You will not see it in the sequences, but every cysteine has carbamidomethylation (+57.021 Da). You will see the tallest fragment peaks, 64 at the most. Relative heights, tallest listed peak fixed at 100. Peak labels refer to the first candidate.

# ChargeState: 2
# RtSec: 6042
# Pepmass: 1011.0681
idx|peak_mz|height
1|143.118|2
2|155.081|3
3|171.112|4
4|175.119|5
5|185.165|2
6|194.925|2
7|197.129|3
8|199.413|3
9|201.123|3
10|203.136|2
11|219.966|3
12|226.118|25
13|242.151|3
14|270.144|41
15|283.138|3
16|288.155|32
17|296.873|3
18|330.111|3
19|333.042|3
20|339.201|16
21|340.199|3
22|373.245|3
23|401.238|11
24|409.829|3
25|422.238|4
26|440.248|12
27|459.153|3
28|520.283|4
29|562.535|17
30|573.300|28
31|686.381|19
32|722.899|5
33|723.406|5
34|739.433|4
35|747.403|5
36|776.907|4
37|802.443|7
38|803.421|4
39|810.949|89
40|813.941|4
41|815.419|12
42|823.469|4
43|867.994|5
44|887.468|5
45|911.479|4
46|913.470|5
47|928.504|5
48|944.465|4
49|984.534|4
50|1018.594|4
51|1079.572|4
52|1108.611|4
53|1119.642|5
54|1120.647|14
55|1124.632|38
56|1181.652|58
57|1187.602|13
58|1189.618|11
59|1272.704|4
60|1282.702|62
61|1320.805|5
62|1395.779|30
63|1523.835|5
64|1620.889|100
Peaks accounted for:
y1 +R: 175.119
y5: 573.300
y6 +L: 686.381
y7 +E: 815.419
y8 +L: 928.504
y10 +PV: 1124.632
y11 +G: 1181.652
y12 +T: 1282.702
y13 +L: 1395.779
y14 +Q: 1523.835
y15 +P: 1620.889
y15 2+: 810.949
b3 +SSL: 288.155
b4 +L: 401.238
b7 +PQL: 739.433
y8-NH3: 911.479
y15-NH3 2+: 802.443
b3-H2O: 270.144
a4: 373.245
int(GP): 155.081
int(PV): 197.129
int(SL): 201.123
int(PQ): 226.118
int(QL): 242.151
int(LPQ): 339.201
int(PQLT): 440.248
Interpretation: SSLLPQLTGPVLELPEATR
Confidence: firm, 99%
Elemental formula: C90H153N23O29
Calculated mass: 2020.1205 Da
Share of listed intensity explained: 77%
Cleavages seen: 12 of 18
From protein: Lysine-specific demethylase 5C (KDM5C, P41229)
Stretches of unproven order: S1-L3, P10-V11, P15-T18

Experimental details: The biological material was derived from Homo sapiens. Conditions of this sample: strain: NB4; material: cells; medium: RPMI-1640; method: label-free nanoLC-MS/MS, Q Exactive, Top10 HCD. The experiment used HCD for fragmentation.